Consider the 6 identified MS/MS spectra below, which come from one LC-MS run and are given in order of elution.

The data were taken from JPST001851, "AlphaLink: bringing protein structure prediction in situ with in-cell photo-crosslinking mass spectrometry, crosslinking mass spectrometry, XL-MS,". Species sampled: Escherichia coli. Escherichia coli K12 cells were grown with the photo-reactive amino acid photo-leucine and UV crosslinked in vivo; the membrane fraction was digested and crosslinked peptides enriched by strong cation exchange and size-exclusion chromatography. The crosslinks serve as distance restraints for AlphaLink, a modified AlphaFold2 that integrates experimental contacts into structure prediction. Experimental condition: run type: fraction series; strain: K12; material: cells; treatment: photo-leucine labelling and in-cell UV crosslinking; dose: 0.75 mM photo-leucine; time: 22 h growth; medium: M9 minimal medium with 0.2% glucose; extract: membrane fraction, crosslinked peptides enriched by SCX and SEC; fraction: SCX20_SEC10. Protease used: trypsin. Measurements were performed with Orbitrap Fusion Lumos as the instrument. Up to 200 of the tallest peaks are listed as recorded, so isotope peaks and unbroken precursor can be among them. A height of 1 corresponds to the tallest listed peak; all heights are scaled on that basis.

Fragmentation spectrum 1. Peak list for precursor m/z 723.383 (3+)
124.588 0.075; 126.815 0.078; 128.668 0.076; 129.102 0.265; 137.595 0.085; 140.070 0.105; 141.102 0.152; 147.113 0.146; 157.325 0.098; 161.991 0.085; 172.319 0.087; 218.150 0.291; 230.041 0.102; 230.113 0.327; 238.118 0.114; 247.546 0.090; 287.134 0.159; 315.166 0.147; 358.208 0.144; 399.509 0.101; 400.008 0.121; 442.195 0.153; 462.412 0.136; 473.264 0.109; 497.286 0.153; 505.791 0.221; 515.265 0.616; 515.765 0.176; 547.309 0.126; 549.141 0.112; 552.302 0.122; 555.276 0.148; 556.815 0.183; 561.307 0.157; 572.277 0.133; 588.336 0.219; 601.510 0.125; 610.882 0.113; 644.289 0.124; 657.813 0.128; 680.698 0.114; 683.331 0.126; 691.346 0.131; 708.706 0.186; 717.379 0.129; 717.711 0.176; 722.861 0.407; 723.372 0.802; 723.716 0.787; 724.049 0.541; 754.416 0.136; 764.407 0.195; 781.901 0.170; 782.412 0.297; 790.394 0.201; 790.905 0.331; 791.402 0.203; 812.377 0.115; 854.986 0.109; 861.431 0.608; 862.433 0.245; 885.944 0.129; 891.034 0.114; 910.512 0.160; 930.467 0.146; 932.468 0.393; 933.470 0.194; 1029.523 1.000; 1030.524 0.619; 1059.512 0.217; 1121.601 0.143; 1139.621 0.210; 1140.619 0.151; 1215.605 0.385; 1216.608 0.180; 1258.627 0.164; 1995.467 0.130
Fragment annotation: 147.113 y1 +K | 218.150 y2 +A | 588.336 y5 +IQE | 790.394 y7 +SD | 861.431 y8 +A | 932.468 y9 +A | 1029.523 y10 +P | 515.265 y10²⁺ | 1258.627 y13 +GAT | 572.277 b5 | 782.412 b7 +PL | 910.512 b8 +K | 1139.621 b11 +GAT | 790.905 b16²⁺ | 129.102 y1-H2O | 764.407 b7-H2O | 1121.601 b11-H2O | 561.307 b11-H2O²⁺ | 781.901 b16-H2O²⁺ | 754.416 a7 | 717.379 precursor-H2O³⁺ | 230.113 GAT internal | 287.134 TAN internal | 358.208 KGAT internal | 442.195 PAASD internal | 555.276 PAASDI internal | 515.765 y10²⁺ iso1 | 717.711 precursor-H2O³⁺ iso1 | 791.402 b16²⁺ iso1 | 862.433 y8 iso1 | 933.470 y9 iso1 | 1030.524 y10 iso1 | 1140.619 b11 iso1
Proposed sequence: ETANRPLKGATPAASDIQEAK
Confidence in the match: confident, 99%
PTMs: none
Theoretical neutral mass: 2167.1233 Da
Measured neutral mass: 2167.127 Da

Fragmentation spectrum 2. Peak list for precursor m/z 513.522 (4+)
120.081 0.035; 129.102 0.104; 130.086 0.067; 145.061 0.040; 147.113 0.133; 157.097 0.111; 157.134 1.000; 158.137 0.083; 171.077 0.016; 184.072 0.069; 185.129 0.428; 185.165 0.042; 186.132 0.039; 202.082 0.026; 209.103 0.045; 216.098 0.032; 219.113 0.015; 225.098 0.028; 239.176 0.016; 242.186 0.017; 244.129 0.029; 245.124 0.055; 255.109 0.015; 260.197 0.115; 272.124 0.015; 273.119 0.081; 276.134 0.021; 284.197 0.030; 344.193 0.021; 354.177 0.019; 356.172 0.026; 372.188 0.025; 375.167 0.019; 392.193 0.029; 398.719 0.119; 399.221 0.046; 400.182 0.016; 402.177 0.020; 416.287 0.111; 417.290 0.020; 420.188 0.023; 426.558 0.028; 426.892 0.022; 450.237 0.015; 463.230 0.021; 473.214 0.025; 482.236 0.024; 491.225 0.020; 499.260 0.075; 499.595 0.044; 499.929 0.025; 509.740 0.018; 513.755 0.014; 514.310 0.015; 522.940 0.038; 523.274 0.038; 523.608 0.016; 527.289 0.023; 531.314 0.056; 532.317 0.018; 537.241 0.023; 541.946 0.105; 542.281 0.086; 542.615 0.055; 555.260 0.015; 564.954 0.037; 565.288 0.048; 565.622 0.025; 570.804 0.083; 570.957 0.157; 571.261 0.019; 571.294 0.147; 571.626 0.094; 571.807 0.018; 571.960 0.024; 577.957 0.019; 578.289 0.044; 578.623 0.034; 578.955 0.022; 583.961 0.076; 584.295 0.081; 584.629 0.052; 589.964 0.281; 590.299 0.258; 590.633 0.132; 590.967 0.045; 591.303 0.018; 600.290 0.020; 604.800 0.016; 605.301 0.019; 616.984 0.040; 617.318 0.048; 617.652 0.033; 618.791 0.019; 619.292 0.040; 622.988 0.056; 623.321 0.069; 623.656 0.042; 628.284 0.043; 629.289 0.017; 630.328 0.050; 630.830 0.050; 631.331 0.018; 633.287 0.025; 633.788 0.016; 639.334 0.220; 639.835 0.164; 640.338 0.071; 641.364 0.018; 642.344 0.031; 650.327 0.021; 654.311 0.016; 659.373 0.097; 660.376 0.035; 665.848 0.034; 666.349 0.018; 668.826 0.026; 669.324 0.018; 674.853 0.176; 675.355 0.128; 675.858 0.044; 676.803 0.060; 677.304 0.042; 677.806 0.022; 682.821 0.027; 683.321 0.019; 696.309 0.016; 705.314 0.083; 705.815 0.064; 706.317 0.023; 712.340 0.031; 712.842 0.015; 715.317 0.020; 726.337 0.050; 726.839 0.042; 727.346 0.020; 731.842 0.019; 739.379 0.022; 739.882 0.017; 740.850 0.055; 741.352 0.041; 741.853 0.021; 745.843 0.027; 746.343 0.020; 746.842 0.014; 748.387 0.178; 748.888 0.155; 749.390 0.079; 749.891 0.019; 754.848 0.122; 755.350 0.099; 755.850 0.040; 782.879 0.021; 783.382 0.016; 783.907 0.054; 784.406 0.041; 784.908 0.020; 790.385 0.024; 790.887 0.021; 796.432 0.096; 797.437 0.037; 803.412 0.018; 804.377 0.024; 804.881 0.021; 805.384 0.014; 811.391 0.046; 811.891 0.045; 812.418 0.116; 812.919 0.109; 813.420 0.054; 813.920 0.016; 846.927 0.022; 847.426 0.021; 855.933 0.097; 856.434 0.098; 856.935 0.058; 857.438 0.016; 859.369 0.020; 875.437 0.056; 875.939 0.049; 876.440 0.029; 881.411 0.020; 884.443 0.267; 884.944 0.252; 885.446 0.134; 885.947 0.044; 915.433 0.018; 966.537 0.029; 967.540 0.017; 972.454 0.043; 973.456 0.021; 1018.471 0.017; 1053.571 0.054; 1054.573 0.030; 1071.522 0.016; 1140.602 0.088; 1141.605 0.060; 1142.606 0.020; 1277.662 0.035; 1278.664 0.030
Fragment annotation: 147.113 y1 +K | 260.197 y2 +L | 416.287 y4 +GV | 531.314 y5 +D | 659.373 y6 +Q | 796.432 y7 +H | 398.719 y7²⁺ | 966.537 y9 +GI | 1053.571 y10 +S | 527.289 y10²⁺ | 1140.602 y11 +S | 570.804 y11²⁺ | 1277.662 y12 +H | 639.334 y12²⁺ | 426.558 y12³⁺ | 674.853 y13²⁺ +A | 450.237 y13³⁺ | 748.387 y14²⁺ +F | 499.260 y14³⁺ | 783.907 y15²⁺ +A | 522.940 y15³⁺ | 812.418 y16²⁺ +G | 541.946 y16³⁺ | 855.933 y17²⁺ +S | 570.957 y17³⁺ | 884.443 y18²⁺ +G | 589.964 y18³⁺ | 622.988 y19³⁺ +V | 185.129 b2 +AI | 284.197 b3 +V | 129.102 y1-H2O | 130.086 y1-NH3 | 242.186 y2-H2O | 641.364 y6-H2O | 642.344 y6-NH3 | 630.328 y12-H2O²⁺ | 665.848 y13-H2O²⁺ | 739.379 y14-H2O²⁺ | 803.412 y16-H2O²⁺ | 846.927 y17-H2O²⁺ | 875.437 y18-H2O²⁺ | 157.134 a2 | 145.061 GS internal | 157.097 VG internal | 184.072 GSG-H2O internal | 202.082 GSG internal | 209.103 AH internal | 216.098 SGA internal | 219.113 AF internal | 225.098 HS internal | 244.129 VGS internal | 272.124 DGV internal | 273.119 GSGA internal | 276.134 GAF internal | 356.172 FAH internal | 400.182 QDGV internal | 120.081 immonium F | 158.137 a2 iso1 | 186.132 b2 iso1 | 399.221 y7²⁺ iso1 | 417.290 y4 iso1 | 426.892 y12³⁺ iso1 | 499.595 y14³⁺ iso1 | 499.929 y14³⁺ iso2 | 523.274 y15³⁺ iso1 | 523.608 y15³⁺ iso2 | 532.317 y5 iso1 | 542.281 y16³⁺ iso1 | 542.615 y16³⁺ iso2 | 571.294 y17³⁺ iso1 | 571.626 y17³⁺ iso2 | 571.960 y17³⁺ iso3 | 590.299 y18³⁺ iso1 | 590.633 y18³⁺ iso2 | 590.967 y18³⁺ iso3 | 623.321 y19³⁺ iso1 | 623.656 y19³⁺ iso2 | 630.830 y12-H2O²⁺ iso1 | 631.331 y12-H2O²⁺ iso2 | 639.835 y12²⁺ iso1 | 640.338 y12²⁺ iso2 | 660.376 y6 iso1 | 666.349 y13-H2O²⁺ iso1 | 675.355 y13²⁺ iso1 | 675.858 y13²⁺ iso2 | 739.882 y14-H2O²⁺ iso1 | 748.888 y14²⁺ iso1 | 749.390 y14²⁺ iso2 | 749.891 y14²⁺ iso3 | 784.406 y15²⁺ iso1 | 784.908 y15²⁺ iso2 | 797.437 y7 iso1 | 812.919 y16²⁺ iso1 | 813.420 y16²⁺ iso2 | 813.920 y16²⁺ iso3 | 847.426 y17-H2O²⁺ iso1 | 856.434 y17²⁺ iso1 | 856.935 y17²⁺ iso2 | 857.438 y17²⁺ iso3 | 875.939 y18-H2O²⁺ iso1 | 876.440 y18-H2O²⁺ iso2 | 884.944 y18²⁺ iso1 | 885.446 y18²⁺ iso2 | 885.947 y18²⁺ iso3 | 967.540 y9 iso1 | 1054.573 y10 iso1 | 1141.605 y11 iso1 | 1142.606 y11 iso2 | 1278.664 y12 iso1
Proposed sequence: AIVGSGAFAHSSGIHQDGVLK
Confidence in the match: confident, 99%
PTMs: none
Theoretical neutral mass: 2050.0596 Da
Measured neutral mass: 2050.059 Da

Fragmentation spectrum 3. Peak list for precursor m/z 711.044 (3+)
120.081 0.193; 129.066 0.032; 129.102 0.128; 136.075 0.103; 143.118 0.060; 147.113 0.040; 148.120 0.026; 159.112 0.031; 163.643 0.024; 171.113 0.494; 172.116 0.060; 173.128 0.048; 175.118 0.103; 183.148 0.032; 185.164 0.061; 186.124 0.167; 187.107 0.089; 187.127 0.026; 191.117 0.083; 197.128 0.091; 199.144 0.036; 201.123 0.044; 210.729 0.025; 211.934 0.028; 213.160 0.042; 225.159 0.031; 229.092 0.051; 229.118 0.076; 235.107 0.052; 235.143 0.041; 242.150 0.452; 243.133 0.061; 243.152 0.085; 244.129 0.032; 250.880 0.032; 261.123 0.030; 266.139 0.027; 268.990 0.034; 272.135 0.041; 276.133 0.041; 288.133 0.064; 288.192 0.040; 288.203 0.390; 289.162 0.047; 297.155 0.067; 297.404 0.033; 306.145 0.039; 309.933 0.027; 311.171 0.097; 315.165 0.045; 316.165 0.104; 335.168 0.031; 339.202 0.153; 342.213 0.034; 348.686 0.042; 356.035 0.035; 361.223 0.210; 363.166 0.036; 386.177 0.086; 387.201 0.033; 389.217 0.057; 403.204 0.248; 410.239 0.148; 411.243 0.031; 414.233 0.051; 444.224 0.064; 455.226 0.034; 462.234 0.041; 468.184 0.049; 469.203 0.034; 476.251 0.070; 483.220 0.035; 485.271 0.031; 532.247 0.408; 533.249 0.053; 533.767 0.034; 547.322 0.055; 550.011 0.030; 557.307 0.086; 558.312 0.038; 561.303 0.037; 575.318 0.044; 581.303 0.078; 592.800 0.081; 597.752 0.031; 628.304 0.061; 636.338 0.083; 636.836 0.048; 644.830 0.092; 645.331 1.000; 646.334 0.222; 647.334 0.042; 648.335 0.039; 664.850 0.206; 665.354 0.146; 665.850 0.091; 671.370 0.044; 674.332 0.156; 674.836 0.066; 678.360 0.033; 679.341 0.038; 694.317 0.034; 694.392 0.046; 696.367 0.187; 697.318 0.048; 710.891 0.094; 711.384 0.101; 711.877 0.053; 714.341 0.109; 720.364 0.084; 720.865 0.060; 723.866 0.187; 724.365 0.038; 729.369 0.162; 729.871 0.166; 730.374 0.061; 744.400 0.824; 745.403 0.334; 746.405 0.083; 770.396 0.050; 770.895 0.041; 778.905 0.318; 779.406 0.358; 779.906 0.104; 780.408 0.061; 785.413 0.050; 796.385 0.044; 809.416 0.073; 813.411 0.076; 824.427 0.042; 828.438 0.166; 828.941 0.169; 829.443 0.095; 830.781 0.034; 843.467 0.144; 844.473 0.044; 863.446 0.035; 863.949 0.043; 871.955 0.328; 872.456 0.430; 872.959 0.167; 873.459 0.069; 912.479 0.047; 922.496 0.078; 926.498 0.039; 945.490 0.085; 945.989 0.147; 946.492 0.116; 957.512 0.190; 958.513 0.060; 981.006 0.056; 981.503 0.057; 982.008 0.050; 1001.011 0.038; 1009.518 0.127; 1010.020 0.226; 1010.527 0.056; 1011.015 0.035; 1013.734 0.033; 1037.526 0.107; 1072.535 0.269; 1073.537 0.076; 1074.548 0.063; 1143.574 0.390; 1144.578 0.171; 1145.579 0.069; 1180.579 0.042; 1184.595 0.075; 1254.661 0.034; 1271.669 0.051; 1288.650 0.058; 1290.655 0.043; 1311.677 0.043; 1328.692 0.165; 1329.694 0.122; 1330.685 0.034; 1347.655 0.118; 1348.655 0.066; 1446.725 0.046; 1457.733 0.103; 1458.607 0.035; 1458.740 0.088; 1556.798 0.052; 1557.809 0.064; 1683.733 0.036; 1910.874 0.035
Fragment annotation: 175.118 y1 +R | 289.162 y3 +GG | 403.204 y4 +N | 532.247 y5 +E | 645.331 y6 +L | 744.400 y7 +V | 843.467 y8 +V | 957.512 y9 +N | 1072.535 y10 +D | 1143.574 y11 +A | 1271.669 y12 +K | 636.338 y12²⁺ | 1328.692 y13 +G | 664.850 y13²⁺ | 1457.733 y14 +E | 729.369 y14²⁺ | 1556.798 y15 +V | 778.905 y15²⁺ | 828.438 y16²⁺ +V | 871.955 y17²⁺ +S | 945.490 y18²⁺ +F | 981.006 y19²⁺ +A | 1009.518 y20²⁺ +G | 171.113 b2 +LG | 242.150 b3 +A | 389.217 b4 +F | 476.251 b5 +S | 575.318 b6 +V | 1288.650 b13 | 644.830 b13²⁺ | 272.135 y3-NH3 | 386.177 y4-NH3 | 628.304 y6-NH3 | 720.364 y14-H2O²⁺ | 770.396 y15-NH3²⁺ | 863.446 y17-NH3²⁺ | 1001.011 y20-NH3²⁺ | 557.307 b6-H2O | 785.413 b8-H2O | 143.118 a2 | 361.223 a4 | 547.322 a6 | 129.066 GA internal | 159.112 SV-CO internal | 185.164 VL-CO internal | 186.124 GK internal | 187.107 SV internal | 199.144 VV internal | 201.123 VE-CO internal | 213.160 VL internal | 229.092 NGG internal | 229.118 VE internal | 235.107 FS internal | 243.133 LE internal | 276.133 GAF internal | 288.133 AFS-H2O internal | 297.155 EGK-H2O internal | 306.145 AFS internal | 315.165 EGK internal | 363.166 GAFS internal | 414.233 VEGK internal | 120.081 immonium F | 172.116 b2 iso1 | 187.127 GK internal iso1 | 243.152 b3 iso1 | 533.249 y5 iso1 | 558.312 b6-H2O iso1 | 636.836 y12²⁺ iso1 | 646.334 y6 iso1 | 647.334 y6 iso2 | 665.354 y13²⁺ iso1 | 665.850 y13²⁺ iso2 | 720.865 y14-H2O²⁺ iso1 | 729.871 y14²⁺ iso1 | 730.374 y14²⁺ iso2 | 745.403 y7 iso1 | 746.405 y7 iso2 | 770.895 y15-NH3²⁺ iso1 | 779.406 y15²⁺ iso1 | 779.906 y15²⁺ iso2 | 780.408 y15²⁺ iso3 | 828.941 y16²⁺ iso1 | 829.443 y16²⁺ iso2 | 844.473 y8 iso1 | 863.949 y17-NH3²⁺ iso1 | 872.456 y17²⁺ iso1 | 872.959 y17²⁺ iso2 | 873.459 y17²⁺ iso3 | 945.989 y18²⁺ iso1 | 946.492 y18²⁺ iso2 | 958.513 y9 iso1 | 981.503 y19²⁺ iso1 | 982.008 y19²⁺ iso2 | 1010.020 y20²⁺ iso1 | 1010.527 y20²⁺ iso2 | 1073.537 y10 iso1 | 1074.548 y10 iso2 | 1144.578 y11 iso1 | 1145.579 y11 iso2 | 1329.694 y13 iso1 | 1458.740 y14 iso1 | 1557.809 y15 iso1
Proposed sequence: LGAFSVVEGKADNVVLENGGR
Confidence in the match: confident, 99%
PTMs: none
Theoretical neutral mass: 2130.1069 Da
Measured neutral mass: 2130.110 Da

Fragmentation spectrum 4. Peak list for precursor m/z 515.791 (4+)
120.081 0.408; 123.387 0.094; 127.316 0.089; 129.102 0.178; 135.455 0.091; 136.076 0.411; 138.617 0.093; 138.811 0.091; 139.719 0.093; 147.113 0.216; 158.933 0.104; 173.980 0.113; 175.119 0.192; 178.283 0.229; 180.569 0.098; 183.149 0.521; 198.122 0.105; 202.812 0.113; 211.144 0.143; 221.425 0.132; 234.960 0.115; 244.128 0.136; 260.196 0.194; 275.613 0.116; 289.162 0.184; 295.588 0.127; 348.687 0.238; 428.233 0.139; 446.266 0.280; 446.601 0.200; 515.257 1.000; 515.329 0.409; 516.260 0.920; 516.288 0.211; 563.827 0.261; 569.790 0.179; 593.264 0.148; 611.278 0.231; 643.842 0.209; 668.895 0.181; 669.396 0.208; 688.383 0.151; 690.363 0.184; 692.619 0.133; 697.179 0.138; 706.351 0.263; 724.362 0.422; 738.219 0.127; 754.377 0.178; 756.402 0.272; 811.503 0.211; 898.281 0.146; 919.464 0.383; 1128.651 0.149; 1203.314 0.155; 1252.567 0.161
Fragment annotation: 147.113 y1 +K | 260.196 y2 +L | 811.503 y7 | 563.827 y10²⁺ +SDL | 668.895 y12²⁺ +PI | 446.266 y12³⁺ | 611.278 b6 | 724.362 b7 +L | 129.102 y1-H2O | 593.264 b6-H2O | 706.351 b7-H2O | 446.601 y12³⁺ iso1 | 669.396 y12²⁺ iso1
Proposed sequence: IEHGSSLPISDLSTHIILK
Confidence in the match: probable, 90%
PTMs: none
Theoretical neutral mass: 2059.1314 Da
Measured neutral mass: 2059.135 Da

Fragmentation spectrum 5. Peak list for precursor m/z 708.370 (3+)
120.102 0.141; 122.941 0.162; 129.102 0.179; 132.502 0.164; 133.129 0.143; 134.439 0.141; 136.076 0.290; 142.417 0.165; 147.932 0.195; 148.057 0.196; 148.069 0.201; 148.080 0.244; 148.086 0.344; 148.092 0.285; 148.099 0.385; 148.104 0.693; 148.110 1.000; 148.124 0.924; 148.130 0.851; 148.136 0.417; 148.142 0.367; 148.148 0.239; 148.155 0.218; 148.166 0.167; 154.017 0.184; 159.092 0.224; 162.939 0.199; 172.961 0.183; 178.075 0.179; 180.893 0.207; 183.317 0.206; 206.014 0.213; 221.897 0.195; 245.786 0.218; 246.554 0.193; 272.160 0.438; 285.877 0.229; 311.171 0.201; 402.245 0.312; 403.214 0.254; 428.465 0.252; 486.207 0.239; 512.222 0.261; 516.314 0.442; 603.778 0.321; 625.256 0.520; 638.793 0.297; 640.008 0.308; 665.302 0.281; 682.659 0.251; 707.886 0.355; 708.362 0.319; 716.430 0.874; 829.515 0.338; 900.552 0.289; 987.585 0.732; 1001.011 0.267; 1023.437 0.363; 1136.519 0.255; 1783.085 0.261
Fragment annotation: 516.314 y5 | 716.430 y7 +TV | 829.515 y8 +L | 900.552 y9 +A | 987.585 y10 +S | 625.256 b5 | 1023.437 b9 | 512.222 b9²⁺ | 1136.519 b10 +I | 129.102 y1-H2O | 638.793 b12-H2O²⁺ | 272.160 ISA internal
Proposed sequence: EEQHTPVSDISALTVGQALK
Confidence in the match: probable, 90%
PTMs: none
Theoretical neutral mass: 2122.0906 Da
Measured neutral mass: 2122.088 Da

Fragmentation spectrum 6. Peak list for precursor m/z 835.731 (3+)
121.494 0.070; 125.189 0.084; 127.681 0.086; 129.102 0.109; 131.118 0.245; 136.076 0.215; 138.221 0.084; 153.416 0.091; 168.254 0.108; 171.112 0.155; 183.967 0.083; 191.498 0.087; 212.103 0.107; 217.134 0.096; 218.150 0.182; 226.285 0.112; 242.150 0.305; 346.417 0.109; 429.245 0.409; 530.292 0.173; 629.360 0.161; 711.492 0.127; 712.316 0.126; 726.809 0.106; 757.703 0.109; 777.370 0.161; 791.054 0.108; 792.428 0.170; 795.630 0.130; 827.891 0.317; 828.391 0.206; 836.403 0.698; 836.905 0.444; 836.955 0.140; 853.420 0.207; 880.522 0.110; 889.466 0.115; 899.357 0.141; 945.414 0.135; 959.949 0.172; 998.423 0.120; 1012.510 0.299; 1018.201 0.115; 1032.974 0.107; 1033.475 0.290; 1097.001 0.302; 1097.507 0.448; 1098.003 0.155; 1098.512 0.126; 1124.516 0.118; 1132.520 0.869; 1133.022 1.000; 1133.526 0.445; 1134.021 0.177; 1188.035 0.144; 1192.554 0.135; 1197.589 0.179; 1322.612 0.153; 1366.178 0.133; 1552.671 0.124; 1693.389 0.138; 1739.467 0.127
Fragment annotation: 853.420 y6 | 777.370 y12²⁺ | 1032.974 y16²⁺ | 1097.001 y18²⁺ +GA | 1132.520 y19²⁺ +A | 242.150 b2 +LQ | 712.316 y11-NH3²⁺ | 1188.035 y20-NH3²⁺ | 136.076 immonium Y | 1097.507 y18²⁺ iso1 | 1098.003 y18²⁺ iso2 | 1098.512 y18²⁺ iso3 | 1133.022 y19²⁺ iso1 | 1133.526 y19²⁺ iso2 | 1134.021 y19²⁺ iso3
Proposed sequence: LQAGAFNYSLNRDSDESWYLR
Confidence in the match: probable, 90%
PTMs: none
Theoretical neutral mass: 2504.1721 Da
Measured neutral mass: 2504.171 Da